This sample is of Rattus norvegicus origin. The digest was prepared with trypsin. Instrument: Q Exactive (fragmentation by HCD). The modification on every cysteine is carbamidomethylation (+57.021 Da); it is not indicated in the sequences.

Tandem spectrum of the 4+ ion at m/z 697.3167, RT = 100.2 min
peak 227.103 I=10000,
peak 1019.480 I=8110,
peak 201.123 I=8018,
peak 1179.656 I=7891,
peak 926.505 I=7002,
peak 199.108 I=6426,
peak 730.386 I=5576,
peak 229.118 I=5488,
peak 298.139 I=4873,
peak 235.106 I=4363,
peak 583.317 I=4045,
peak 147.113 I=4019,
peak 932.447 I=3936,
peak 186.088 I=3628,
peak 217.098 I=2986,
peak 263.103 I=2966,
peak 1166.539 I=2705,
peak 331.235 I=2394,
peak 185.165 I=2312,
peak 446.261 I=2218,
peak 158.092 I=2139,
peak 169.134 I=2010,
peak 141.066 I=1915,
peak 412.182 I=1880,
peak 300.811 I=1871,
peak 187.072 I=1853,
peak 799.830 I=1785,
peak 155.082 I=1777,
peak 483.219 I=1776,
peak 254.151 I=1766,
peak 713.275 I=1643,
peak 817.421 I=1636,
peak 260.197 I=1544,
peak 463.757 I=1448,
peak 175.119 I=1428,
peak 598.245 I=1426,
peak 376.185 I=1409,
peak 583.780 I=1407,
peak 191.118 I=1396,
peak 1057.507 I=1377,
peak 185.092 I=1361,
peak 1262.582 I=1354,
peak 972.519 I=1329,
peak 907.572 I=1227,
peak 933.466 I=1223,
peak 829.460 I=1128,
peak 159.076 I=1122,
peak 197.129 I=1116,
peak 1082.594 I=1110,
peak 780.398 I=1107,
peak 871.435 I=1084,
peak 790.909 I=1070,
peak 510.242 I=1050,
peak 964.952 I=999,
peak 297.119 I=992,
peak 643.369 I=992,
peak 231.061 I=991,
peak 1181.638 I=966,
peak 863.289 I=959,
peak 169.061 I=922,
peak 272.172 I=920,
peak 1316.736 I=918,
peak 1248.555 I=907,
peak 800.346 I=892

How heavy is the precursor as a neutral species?
The value is 2785.238 Da, the product of (m/z − 1.00728) and 4.

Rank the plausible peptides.
#1 FDPEANADDACTYHPGVPVFHDALK (confidence 0.99)

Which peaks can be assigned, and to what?
147.113: y1, 235.106: a2, 254.151: internal PGV, 260.197: y2, 263.103: b2, 298.139: internal PEA, 331.235: y3, 412.182: internal PEAN, 446.261: y4, 463.757: y8(2+), 483.219: internal PEANA, 583.317: y5, 598.245: internal PEANAD, 730.386: y6, 790.909: y14(2+), 829.460: y7, 926.505: y8, 1082.594: y10, 1179.656: y11, 1262.582: y23(2+), 1316.736: y12

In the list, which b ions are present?
b2.

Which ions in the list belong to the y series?
y1, y2, y3, y4, y5, y6, y7, y8, y10, y11, y12, y14 and y23.

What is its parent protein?
Cysteine and histidine-rich domain-containing protein 1 (Chordc1, D4A4T9), residues 14 to 38.